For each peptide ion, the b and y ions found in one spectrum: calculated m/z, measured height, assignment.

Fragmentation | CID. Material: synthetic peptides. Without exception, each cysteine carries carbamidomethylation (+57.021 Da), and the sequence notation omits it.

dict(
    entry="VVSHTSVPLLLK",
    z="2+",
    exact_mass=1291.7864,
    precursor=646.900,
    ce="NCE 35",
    peaks=[(199.144,1,"b2+"),(260.197,7,"y2+"),(286.176,1,"b3+"),(306.161,1,"b6++"),(373.281,5,"y3+"),(385.263,1,"y7++"),(404.222,1,"b8++"),(423.235,10,"b4+"),(460.764,1,"b9++"),(486.365,3,"y4+"),(504.316,34,"y9++"),(517.306,4,"b10++"),(524.283,18,"b5+"),(547.832,100,"y10++"),(573.848,2,"b11++"),(583.418,37,"y5+"),(597.366,13,"y11++"),(611.315,6,"b6+"),(682.486,12,"y6+"),(710.383,16,"b7+"),(769.518,49,"y7+"),(807.436,1,"b8+"),(870.566,63,"y8+"),(920.520,11,"b9+"),(1007.625,6,"y9+"),(1033.604,17,"b10+"),(1094.657,23,"y10+"),(1146.688,15,"b11+"),(1193.725,1,"y11+")]
)

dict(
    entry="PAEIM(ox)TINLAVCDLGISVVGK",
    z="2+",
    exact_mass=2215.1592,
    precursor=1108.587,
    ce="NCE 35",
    peaks=[(402.271,3,"y4+"),(411.224,4,"b4+"),(489.303,29,"y5+"),(524.279,2,"y10++"),(558.259,11,"b5+"),(573.813,3,"y11++"),(602.387,7,"y6+"),(609.332,1,"y12++"),(659.307,18,"b6+"),(659.409,18,"y7+"),(722.895,5,"y14++"),(772.391,45,"b7+"),(772.493,45,"y8+"),(779.437,8,"y15++"),(886.434,24,"b8+"),(887.520,33,"y9+"),(903.479,5,"y17++"),(960.021,4,"y18++"),(999.518,49,"b9+"),(1024.542,11,"y19++"),(1047.550,77,"y10+"),(1070.555,28,"b10+"),(1146.619,59,"y11+"),(1169.623,36,"b11+"),(1217.656,100,"y12+"),(1329.654,6,"b12+"),(1330.740,40,"y13+"),(1444.681,97,"b13+"),(1444.783,97,"y14+"),(1557.765,29,"b14+"),(1557.867,29,"y15+"),(1614.787,3,"b15+"),(1658.915,20,"y16+"),(1727.871,19,"b16+"),(1805.950,13,"y17+"),(1814.903,2,"b17+"),(1913.971,2,"b18+"),(1919.034,3,"y18+")]
)

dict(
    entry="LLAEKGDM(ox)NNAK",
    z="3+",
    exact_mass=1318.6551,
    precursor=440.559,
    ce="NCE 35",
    peaks=[(147.113,1,"y1+"),(218.150,1,"y2+"),(227.175,13,"b2+"),(278.179,1,"b5++"),(297.139,1,"y5++"),(298.213,1,"b3+"),(306.689,1,"b6++"),(332.193,1,"y3+"),(354.653,1,"y6++"),(364.203,1,"b7++"),(427.255,1,"b4+"),(446.236,1,"y4+"),(447.211,1,"y8++"),(511.732,4,"y9++"),(547.251,100,"y10++"),(551.763,1,"b10++"),(555.350,1,"b5+"),(587.282,1,"b11++"),(593.271,2,"y5+"),(603.793,21,"y11++"),(612.372,1,"b6+"),(708.298,1,"y6+"),(727.398,1,"b7+"),(765.320,1,"y7+"),(893.415,1,"y8+")]
)

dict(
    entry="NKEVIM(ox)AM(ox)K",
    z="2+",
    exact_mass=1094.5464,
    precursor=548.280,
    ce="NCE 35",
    peaks=[(236.132,1,"b4++"),(243.145,30,"b2+"),(292.674,1,"b5++"),(294.148,5,"y2+"),(313.156,1,"y5++"),(362.690,2,"y6++"),(365.185,11,"y3+"),(366.191,5,"b6++"),(372.188,29,"b3+"),(427.212,4,"y7++"),(471.256,27,"b4+"),(475.228,10,"b8++"),(491.259,34,"y8++"),(512.221,38,"y4+"),(584.340,13,"b5+"),(625.305,46,"y5+"),(724.373,65,"y6+"),(731.376,6,"b6+"),(802.413,4,"b7+"),(853.416,100,"y7+"),(949.448,15,"b8+"),(981.511,1,"y8+")]
)

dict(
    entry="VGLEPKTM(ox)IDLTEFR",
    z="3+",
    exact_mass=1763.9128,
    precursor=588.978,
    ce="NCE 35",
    peaks=[(175.119,2,"y1+"),(226.119,2,"y3++"),(270.181,13,"b3+"),(276.642,2,"y4++"),(322.187,10,"y2+"),(333.184,5,"y5++"),(363.213,1,"b7++"),(390.698,4,"y6++"),(399.224,40,"b4+"),(436.731,8,"b8++"),(447.240,4,"y7++"),(451.230,18,"y3+"),(493.273,6,"b9++"),(496.277,2,"b5+"),(550.786,45,"b10++"),(552.278,53,"y4+"),(571.282,56,"y9++"),(607.328,13,"b11++"),(624.372,1,"b6+"),(635.329,3,"y10++"),(657.852,5,"b12++"),(665.362,25,"y5+"),(683.855,100,"y11++"),(722.374,6,"b13++"),(725.419,4,"b7+"),(748.377,40,"y12++"),(780.389,18,"y6+"),(795.908,7,"b14++"),(804.919,38,"y13++"),(833.429,69,"y14++"),(872.455,5,"b8+"),(893.473,5,"y7+"),(985.539,5,"b9+"),(1040.508,1,"y8+"),(1100.566,4,"b10+"),(1141.556,1,"y9+"),(1213.650,1,"b11+"),(1269.651,1,"y10+")]
)

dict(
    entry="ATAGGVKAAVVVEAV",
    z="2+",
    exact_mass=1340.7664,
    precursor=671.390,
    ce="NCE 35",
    peaks=[(189.123,1,"y2+"),(244.129,1,"b3+"),(301.151,1,"b4+"),(318.166,5,"y3+"),(328.690,2,"b8++"),(358.172,1,"b5+"),(364.208,1,"b9++"),(413.743,1,"b10++"),(417.234,6,"y4+"),(443.274,1,"y9++"),(457.241,2,"b6+"),(463.277,9,"b11++"),(516.303,5,"y5+"),(521.319,1,"y11++"),(549.830,1,"y12++"),(577.332,81,"b13++"),(585.336,2,"b7+"),(585.348,2,"y13++"),(612.851,100,"b14++"),(615.371,3,"y6+"),(656.373,1,"b8+"),(686.408,1,"y7+"),(727.410,6,"b9+"),(757.445,1,"y8+"),(826.478,16,"b10+"),(885.540,2,"y9+"),(925.547,26,"b11+"),(984.609,1,"y10+"),(1024.615,22,"b12+"),(1041.630,1,"y11+"),(1098.652,1,"y12+"),(1153.658,4,"b13+"),(1169.689,1,"y13+"),(1224.695,1,"b14+")]
)

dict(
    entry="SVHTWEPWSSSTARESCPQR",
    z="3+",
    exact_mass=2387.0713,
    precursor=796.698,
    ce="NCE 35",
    peaks=[(280.634,1,"y4++"),(303.178,2,"y2+"),(306.150,3,"b5++"),(324.150,3,"y5++"),(324.167,3,"b3+"),(400.230,1,"y3+"),(419.198,1,"b7++"),(425.214,4,"b4+"),(502.241,1,"y8++"),(512.238,1,"b8++"),(560.261,1,"y4+"),(596.280,1,"y10++"),(599.270,1,"b10++"),(611.294,2,"b5+"),(639.796,1,"y11++"),(647.293,1,"y5+"),(683.312,1,"y12++"),(693.310,1,"b12++"),(728.828,100,"b13++"),(740.336,10,"b6+"),(776.336,4,"y6+"),(776.352,4,"y13++"),(806.879,6,"b14++"),(824.878,29,"y14++"),(837.389,1,"b7+"),(871.400,2,"b15++"),(932.437,1,"y7+"),(1023.468,2,"b8+"),(1104.521,1,"y9+"),(1110.500,1,"b9+"),(1191.553,1,"y10+"),(1197.532,1,"b10+"),(1278.586,1,"y11+"),(1284.564,1,"b11+"),(1365.618,1,"y12+"),(1551.697,1,"y13+"),(1612.750,1,"b14+"),(1648.750,1,"y14+")]
)

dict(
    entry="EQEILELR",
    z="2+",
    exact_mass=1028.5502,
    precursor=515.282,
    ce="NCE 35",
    peaks=[(175.119,6,"y1+"),(258.108,2,"b2+"),(288.203,39,"y2+"),(322.211,1,"y5++"),(386.732,2,"y6++"),(387.151,2,"b3+"),(417.246,57,"y3+"),(450.761,1,"y7++"),(500.235,2,"b4+"),(530.330,100,"y4+"),(613.319,1,"b5+"),(643.414,13,"y5+"),(742.362,2,"b6+"),(772.456,17,"y6+"),(855.446,1,"b7+")]
)

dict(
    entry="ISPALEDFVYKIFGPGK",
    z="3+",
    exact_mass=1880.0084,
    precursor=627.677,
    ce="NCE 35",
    peaks=[(201.123,38,"b2+"),(204.134,1,"y2+"),(253.142,1,"y5++"),(298.176,1,"b3+"),(301.187,1,"y3+"),(309.684,1,"y6++"),(358.208,3,"y4+"),(369.213,7,"b4+"),(373.732,1,"y7++"),(455.263,4,"y8++"),(482.297,9,"b5+"),(505.277,7,"y5+"),(611.340,5,"b6+"),(618.361,9,"y6+"),(632.335,1,"b11++"),(635.845,4,"y11++"),(688.877,1,"b12++"),(700.366,54,"y12++"),(726.367,2,"b7+"),(746.456,2,"y7+"),(756.909,72,"y13++"),(762.411,3,"b13++"),(792.427,42,"y14++"),(873.435,1,"b8+"),(884.469,100,"y16++"),(909.519,3,"y8+"),(972.504,1,"b9+"),(1008.588,1,"y9+"),(1135.567,1,"b10+"),(1155.656,1,"y10+"),(1263.662,1,"b11+"),(1270.683,1,"y11+"),(1399.726,1,"y12+"),(1523.814,1,"b13+")]
)

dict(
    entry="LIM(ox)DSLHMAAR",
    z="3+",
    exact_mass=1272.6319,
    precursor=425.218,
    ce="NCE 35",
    peaks=[(159.100,1,"y3++"),(175.119,2,"y1+"),(224.620,1,"y4++"),(227.175,10,"b2+"),(246.156,1,"y2+"),(293.150,2,"y5++"),(317.193,2,"y3+"),(349.692,3,"y6++"),(374.211,2,"b3+"),(393.208,7,"y7++"),(413.710,5,"b7++"),(448.234,4,"y4+"),(450.721,10,"y8++"),(479.230,1,"b8++"),(489.238,1,"b4+"),(514.749,2,"b9++"),(524.239,100,"y9++"),(550.267,1,"b10++"),(576.270,1,"b5+"),(580.781,22,"y10++"),(585.293,3,"y5+"),(689.354,1,"b6+"),(698.377,1,"y6+"),(785.409,1,"y7+"),(826.413,1,"b7+"),(900.436,1,"y8+"),(957.453,1,"b8+")]
)